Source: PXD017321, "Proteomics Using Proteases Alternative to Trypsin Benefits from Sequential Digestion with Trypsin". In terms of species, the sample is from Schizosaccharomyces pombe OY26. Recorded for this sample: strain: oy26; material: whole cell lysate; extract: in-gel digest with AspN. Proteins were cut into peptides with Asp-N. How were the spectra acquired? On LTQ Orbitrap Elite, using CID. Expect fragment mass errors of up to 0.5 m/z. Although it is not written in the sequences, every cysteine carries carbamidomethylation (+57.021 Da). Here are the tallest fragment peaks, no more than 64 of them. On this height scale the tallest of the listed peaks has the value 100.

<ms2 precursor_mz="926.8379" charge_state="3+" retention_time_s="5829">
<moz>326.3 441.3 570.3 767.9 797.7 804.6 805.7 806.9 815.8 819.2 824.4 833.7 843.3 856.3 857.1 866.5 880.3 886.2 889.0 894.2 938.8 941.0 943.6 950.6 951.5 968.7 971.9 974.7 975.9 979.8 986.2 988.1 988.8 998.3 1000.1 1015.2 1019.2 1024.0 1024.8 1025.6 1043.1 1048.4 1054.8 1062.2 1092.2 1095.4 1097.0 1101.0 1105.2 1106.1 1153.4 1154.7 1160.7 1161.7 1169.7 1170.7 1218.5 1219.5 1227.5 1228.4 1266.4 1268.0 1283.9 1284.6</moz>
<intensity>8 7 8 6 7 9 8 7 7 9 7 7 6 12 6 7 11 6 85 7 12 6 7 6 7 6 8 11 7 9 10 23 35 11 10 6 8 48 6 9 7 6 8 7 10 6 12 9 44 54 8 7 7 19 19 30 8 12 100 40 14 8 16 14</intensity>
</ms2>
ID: DPIDEYAVTQLKEFEGKKLVNITK, very high, 99%
Mods: none | Monoisotopic mass: 2777.4851 Da | Precursor mass error: +2.4 ppm | Bonds covered: 10 of 23 | Source protein: Heat shock protein 90 homolog (swo1, P41887) | Location: 498-521 | Order not fixed by the main ion series: T9-G16, K17-I22, T23-K24
Explained peaks: b3 (326.3) | b4 (441.3) | b5 (570.3) | y22^3 (856.3) | y23^3 (889.0) | y16^2 (938.8) | y8 (943.6) | y17^2 (988.1) | y18^2 (1024.0) | y19^2 (1105.2) | y20-18^2 (1160.7) | y20^2 (1169.7) | y21^2 (1227.5) | b22^2 (1266.4) | y22^2 (1283.9)